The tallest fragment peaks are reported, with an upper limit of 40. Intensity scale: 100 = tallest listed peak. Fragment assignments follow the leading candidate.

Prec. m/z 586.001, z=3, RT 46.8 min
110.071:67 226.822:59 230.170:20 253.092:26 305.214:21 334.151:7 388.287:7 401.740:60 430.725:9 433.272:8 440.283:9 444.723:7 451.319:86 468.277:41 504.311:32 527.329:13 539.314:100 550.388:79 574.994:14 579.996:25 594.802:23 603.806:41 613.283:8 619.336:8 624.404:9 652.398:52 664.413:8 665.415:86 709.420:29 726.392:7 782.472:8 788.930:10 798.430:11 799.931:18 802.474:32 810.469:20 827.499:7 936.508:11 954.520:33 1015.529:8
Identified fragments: no ion series assigned
First choice: unassigned

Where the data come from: The peptides come from proteins digested with trypsin. Measurements were performed with Orbitrap Fusion Lumos as the instrument.